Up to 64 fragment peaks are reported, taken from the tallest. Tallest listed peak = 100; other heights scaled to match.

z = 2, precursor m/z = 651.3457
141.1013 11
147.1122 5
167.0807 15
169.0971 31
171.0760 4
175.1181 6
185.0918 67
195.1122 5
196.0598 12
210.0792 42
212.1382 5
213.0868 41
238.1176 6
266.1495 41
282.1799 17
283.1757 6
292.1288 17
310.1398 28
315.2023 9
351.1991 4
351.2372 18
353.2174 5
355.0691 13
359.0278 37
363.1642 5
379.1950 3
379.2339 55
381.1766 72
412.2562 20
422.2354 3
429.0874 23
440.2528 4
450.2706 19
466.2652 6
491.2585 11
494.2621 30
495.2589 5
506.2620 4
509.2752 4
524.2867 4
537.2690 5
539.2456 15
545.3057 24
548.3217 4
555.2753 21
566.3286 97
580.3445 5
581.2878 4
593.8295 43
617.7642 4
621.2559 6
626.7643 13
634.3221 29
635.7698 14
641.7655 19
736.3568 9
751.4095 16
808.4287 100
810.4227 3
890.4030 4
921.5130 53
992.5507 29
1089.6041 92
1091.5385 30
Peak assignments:
147.1122,y1 +K
315.2023,y3 +PA
412.2562,y4 +P
566.3286,y6 +PG
751.4095,y8 +GQ
808.4287,y9 +G
921.5130,y10 +I
992.5507,y11 +A
1089.6041,y12 +P
545.3057,y12²⁺
593.8295,y13²⁺ +P
213.0868,b2 +DP
310.1398,b3 +P
381.1766,b4 +A
494.2621,b5 +I
736.3568,b8 +GGQ
292.1288,b3-H2O
363.1642,b4-H2O
185.0918,a2
466.2652,a5
141.1013,internal PA-CO
169.0971,internal PA
195.1122,internal PP
266.1495,internal PPA
282.1799,internal PAI
379.2339,internal PPAI
Peptide: DPPAIGGQPGPPAK (very high, 99%)
Elemental formula: C58H92N16O18
Calculated mass: 1300.6776 Da
Intensity explained: 68%
Bonds covered: 10 of 13
Source protein: Protein Daple (CCDC88C, Q9P219)
Species: Homo sapiens
Neutral mass: 1300.677 Da
Order taken from the database: G7-Q8, P9-G10, P12-A13

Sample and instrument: The sample was sourced from Homo sapiens. The data were collected using HCD fragmentation.